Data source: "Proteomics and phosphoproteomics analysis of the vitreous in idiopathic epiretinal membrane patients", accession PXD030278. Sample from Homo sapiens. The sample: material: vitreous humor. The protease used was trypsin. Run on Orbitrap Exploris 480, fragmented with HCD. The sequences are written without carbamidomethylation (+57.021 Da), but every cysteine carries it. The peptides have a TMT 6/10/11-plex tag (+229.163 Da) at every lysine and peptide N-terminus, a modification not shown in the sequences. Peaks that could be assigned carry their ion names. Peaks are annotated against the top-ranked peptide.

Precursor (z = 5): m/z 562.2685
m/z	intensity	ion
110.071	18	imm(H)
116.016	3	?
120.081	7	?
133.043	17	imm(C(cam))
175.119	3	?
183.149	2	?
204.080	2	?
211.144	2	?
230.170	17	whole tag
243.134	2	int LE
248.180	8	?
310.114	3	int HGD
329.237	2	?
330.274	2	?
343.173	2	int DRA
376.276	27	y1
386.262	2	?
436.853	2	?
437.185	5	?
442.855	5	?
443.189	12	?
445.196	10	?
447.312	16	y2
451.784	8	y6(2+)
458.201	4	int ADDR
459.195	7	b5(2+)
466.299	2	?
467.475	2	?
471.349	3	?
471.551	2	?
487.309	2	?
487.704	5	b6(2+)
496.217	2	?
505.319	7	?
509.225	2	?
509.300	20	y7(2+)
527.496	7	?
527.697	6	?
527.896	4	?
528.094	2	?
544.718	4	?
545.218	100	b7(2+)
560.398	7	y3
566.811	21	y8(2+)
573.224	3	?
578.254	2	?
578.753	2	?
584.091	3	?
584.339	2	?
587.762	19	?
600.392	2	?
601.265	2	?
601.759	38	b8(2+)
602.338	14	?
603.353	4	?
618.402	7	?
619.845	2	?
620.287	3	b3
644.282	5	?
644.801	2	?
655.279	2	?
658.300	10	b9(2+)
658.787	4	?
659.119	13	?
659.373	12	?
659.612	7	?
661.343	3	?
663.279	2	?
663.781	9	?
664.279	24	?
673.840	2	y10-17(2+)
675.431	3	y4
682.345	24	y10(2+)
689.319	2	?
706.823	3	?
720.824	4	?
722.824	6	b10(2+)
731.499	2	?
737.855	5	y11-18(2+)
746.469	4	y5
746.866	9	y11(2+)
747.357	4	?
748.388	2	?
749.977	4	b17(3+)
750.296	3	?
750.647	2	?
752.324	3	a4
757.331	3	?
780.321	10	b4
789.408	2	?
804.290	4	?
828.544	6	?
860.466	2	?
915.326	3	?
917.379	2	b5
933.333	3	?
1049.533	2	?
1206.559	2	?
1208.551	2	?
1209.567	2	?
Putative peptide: TECCHGDLLECADDRADLAK
Match probability: 99%
Runners-up: none in contention
Mods: only the fixed ones
Formula: C108[13C]8H189N31[15N]2O41S3
Precursor mass error: -1.0 ppm
Intensity explained: 56%
Bond coverage: 16 of 19
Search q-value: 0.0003
From protein: Albumin (ALB, P02768)
Position in protein: 267-286
Cleavage: one end was not made by the enzyme
Order not shown by the fragments: T1-C3, C11-A12